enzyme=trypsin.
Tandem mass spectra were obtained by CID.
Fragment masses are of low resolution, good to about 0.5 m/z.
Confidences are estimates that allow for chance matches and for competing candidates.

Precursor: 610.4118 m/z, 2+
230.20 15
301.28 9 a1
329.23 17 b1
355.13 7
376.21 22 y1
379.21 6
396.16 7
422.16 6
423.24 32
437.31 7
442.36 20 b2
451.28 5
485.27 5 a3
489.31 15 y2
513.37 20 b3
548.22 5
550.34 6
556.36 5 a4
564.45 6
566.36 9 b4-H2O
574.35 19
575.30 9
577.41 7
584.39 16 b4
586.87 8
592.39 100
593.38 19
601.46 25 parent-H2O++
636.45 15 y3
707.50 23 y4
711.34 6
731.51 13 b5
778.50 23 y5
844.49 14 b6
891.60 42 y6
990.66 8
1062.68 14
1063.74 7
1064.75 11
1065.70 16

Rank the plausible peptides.
1. [+229.1629]-VLAAFLK[+229.1629]: near certain

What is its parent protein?
UL16 binding protein 1 (Ulbp1, Q8HWA3), residues 175 to 181.

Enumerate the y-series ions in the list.
y1, y2, y3, y4, y5 and y6.

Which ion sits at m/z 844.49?
The signal at m/z 844.49 is annotated b6: the first 6 residues (VLAAFL), charge 1+.